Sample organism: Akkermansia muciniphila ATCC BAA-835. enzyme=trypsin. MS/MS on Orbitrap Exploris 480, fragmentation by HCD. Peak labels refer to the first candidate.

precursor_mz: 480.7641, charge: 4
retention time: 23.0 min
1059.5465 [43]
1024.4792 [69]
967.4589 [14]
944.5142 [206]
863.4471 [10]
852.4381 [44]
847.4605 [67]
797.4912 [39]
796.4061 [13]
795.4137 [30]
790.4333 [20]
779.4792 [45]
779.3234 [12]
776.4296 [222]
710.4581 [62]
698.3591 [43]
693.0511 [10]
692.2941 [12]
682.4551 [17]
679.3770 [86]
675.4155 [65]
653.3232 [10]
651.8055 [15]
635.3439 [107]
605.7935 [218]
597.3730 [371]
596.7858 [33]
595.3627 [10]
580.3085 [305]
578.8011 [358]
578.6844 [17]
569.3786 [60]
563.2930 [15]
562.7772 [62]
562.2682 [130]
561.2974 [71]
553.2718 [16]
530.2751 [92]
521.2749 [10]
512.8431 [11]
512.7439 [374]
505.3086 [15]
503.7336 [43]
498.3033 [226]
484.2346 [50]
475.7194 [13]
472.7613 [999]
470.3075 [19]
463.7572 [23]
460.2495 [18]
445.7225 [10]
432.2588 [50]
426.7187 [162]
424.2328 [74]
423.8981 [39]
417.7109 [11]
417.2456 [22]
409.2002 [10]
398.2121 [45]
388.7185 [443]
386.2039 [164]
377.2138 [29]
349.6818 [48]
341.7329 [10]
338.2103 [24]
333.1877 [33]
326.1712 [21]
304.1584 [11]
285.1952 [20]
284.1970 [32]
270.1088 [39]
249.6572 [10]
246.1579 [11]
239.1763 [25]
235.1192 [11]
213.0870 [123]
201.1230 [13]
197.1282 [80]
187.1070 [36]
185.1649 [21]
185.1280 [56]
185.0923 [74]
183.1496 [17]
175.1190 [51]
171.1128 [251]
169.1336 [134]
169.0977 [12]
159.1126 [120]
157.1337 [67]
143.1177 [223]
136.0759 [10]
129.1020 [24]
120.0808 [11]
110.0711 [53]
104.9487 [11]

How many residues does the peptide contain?
18 amino acid residues.

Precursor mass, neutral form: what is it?
The neutral mass is 1919.027 Da, from (m/z − 1.00728) × 4.

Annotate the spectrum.
immonium H	110.0711
b2-NH3^2+	120.0808
y1	175.1190
y2	246.1579
b4^2+	249.6572
internal DGP	270.1088
y3	333.1877
y6^2+	349.6818
y7^2+	398.2121
y8-H2O^2+	417.7109
y8^2+	426.7187
y4	432.2588
a4	470.3075
y9-NH3^2+	475.7194
y9^2+	484.2346
b4	498.3033
y10-H2O^2+	503.7336
y10^2+	512.7439
y11-H2O^2+	553.2718
y5	561.2974
a5	569.3786
y12-H2O^2+	596.7858
b5	597.3730
y12^2+	605.7935
y13-H2O^2+	653.3232
y6	698.3591
b6	710.4581
b7-H2O	779.4792
y7	795.4137
b7	797.4912
y8	852.4381
y9	967.4589
y10	1024.4792

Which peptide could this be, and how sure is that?
VRLEVISVGDGPHEVSAR (very strong)
Further peaks fit a co-eluting peptide: AVLPDPGDLGKTTR, 3+, precursor 480.60. Ions: b2 171.1128, b3 284.1970, y3 377.2138, y4 505.3086, y6 675.4155, y8 847.4605, y9 944.5142, y10 1059.5465